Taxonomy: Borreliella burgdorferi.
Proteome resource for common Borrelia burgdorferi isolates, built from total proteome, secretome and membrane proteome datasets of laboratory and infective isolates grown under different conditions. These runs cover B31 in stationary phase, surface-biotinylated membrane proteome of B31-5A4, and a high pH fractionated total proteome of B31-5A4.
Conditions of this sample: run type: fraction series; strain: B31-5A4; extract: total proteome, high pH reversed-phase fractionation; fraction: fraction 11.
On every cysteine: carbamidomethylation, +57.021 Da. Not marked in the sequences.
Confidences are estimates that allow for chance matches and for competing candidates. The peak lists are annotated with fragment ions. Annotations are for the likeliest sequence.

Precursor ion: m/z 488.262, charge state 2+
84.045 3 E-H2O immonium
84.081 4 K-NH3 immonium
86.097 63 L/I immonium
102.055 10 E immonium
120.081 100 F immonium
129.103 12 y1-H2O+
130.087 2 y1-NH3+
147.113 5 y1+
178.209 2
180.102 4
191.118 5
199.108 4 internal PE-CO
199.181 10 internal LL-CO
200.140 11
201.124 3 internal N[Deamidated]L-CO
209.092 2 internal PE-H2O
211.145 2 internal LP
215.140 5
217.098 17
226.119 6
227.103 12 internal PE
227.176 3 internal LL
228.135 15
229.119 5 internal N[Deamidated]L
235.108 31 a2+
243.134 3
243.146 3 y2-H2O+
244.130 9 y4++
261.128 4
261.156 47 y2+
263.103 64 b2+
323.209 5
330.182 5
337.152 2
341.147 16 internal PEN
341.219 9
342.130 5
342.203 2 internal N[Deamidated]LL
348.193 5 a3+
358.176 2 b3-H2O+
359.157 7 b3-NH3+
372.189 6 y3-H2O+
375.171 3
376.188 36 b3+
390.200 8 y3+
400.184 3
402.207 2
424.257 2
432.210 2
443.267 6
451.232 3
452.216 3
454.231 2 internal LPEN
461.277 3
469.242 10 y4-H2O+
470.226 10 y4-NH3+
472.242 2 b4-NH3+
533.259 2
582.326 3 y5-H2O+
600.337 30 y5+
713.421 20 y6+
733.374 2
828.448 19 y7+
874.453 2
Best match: FN[Deamidated]LLPENK
Match probability: 0.99
Monoisotopic mass: 974.5073 Da
Matched intensity: 81%
Bond coverage: 7 of 7
Residues the ladder does not order: none